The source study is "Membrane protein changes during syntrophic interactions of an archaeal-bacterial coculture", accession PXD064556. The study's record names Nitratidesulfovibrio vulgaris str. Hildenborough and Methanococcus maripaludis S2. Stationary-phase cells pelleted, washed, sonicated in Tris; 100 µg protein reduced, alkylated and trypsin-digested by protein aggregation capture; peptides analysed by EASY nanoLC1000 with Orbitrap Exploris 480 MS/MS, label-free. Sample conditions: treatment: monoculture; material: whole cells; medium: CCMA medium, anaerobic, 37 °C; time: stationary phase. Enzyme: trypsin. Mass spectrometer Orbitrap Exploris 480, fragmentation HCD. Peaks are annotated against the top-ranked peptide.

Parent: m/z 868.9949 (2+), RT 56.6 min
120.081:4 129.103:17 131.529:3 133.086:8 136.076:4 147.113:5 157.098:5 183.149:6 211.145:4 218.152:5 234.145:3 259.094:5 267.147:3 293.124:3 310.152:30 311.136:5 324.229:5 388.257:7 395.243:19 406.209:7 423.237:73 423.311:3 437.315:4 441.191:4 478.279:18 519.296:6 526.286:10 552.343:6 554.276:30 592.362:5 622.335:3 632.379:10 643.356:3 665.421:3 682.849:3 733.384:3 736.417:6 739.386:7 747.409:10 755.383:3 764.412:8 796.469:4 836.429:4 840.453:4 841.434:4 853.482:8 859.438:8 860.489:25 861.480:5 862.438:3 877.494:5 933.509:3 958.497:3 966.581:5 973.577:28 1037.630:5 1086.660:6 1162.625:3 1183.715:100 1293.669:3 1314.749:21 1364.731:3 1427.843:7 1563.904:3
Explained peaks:
- 147.113: y(1) +K
- 218.152: y(2) +A
- 388.257: y(4) +GL
- 519.296: y(5) +M
- 632.379: y(6) +L
- 747.409: y(7) +D
- 860.489: y(8) +L
- 973.577: y(9) +L
- 1086.660: y(10) +I
- 1183.715: y(11) +P
- 592.362: y(11)²⁺
- 1314.749: y(12) +M
- 1427.843: y(13) +I
- 157.098: b(2) +GV
- 310.152: b(3) +H(ox)
- 423.237: b(4) +I
- 554.276: b(5) +M
- 764.412: b(7) +PI
- 877.494: b(8) +L
- 129.103: a(2)
- 395.243: a(4)
- 526.286: a(5)
- 736.417: a(7)
- 183.149: internal-PI-CO
- 211.145: internal-PI
- 267.147: internal-H(ox)I
- 324.229: internal-PIL
- 437.315: internal-PILL
- 552.343: internal-PILLD
- 665.421: internal-PILLDL
Ranked matches:
* GVH(ox)IMPILLDLMGLAK (very high)
Mods: oxidation on H3 | Matched intensity: 75% | Bonds covered: 13 of 15 | From protein: 2,3-bisphosphoglycerate-independent phosphoglycerate mutase (apgM, Q6LXB3) | Protein's organism: Methanococcus maripaludis | Neutral mass: 1735.975 Da | Residues the ladder does not order: G1-V2, G13-L14